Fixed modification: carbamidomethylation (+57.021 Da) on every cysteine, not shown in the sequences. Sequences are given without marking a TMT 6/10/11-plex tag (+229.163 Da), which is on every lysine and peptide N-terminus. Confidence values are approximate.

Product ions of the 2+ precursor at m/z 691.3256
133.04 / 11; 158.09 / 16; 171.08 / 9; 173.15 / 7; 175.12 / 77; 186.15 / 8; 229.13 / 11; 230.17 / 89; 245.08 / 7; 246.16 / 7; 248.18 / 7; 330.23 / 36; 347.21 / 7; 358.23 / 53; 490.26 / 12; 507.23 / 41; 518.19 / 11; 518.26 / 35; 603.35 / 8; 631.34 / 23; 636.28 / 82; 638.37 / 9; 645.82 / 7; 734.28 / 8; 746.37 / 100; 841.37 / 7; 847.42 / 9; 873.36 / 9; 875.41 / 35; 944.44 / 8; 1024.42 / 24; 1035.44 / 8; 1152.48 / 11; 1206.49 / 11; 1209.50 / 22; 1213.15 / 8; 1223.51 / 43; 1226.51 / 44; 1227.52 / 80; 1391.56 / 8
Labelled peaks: y1 = 175.12, y2 = 246.16, y3 = 347.21, y4 = 507.23, y5 = 636.28, y8 = 1024.42, b1 = 358.23, b2 = 518.26, b3 = 631.34, b4 = 746.37, b5 = 875.41, b6 = 1035.44, y1-NH3 = 158.09, y2-NH3 = 229.13, y6-NH3 = 734.28, a1 = 330.23, a2 = 490.26, a3 = 603.35, a5 = 847.42, internal-DE = 245.08, internal-CIDE = 518.19, imm C(cam) = 133.04, whole tag = 230.17
Call: QCIDECTAR
P(correct): 0.99
Monoisotopic mass: 1380.6329 Da; Precursor mass error: +2.7 ppm; Explained intensity: 70%; Bonds covered: 8 of 8; Protein match: LYR motif-containing protein 1 (LYRM1, O43325); Taxon: Homo sapiens; Measured neutral mass: 1380.637 Da

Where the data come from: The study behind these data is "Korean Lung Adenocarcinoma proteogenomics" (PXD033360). The sample analysed here came from Homo sapiens. Experimental condition: material: lung tissue; clinical group: never-smoker lung adenocarcinoma without EGFR or ALK alteration; extract: tryptic peptides, high-pH reversed-phase fraction, global proteome; fraction: 10. The protease here was trypsin. Acquisition details: instrument Q Exactive, fragmentation HCD.